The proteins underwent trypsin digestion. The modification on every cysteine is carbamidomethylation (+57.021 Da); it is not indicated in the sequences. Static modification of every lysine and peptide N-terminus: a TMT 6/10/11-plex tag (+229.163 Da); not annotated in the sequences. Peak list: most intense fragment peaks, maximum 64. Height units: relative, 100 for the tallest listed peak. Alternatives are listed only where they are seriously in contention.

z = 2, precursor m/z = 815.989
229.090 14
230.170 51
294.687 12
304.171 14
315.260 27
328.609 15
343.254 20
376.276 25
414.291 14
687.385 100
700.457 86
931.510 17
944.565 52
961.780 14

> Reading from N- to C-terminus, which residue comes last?
Lysine [K].

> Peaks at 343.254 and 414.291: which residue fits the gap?
A difference of 71.037 is observed; it matches alanine (A), residue mass 71.037.

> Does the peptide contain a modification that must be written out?
No modification to report.

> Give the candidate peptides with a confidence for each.
LASADPFPQVK
Match probability: 90%
Other contenders: nothing close

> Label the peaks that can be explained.
230.170 [tag ion], 315.260 [a1], 343.254 [b1], 376.276 [y1], 414.291 [b2], 687.385 [b5], 700.457 [y4], 931.510 [b7], 944.565 [y6]

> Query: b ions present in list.
b1, b2, b5 and b7.

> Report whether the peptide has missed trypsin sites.
The peptide contains none.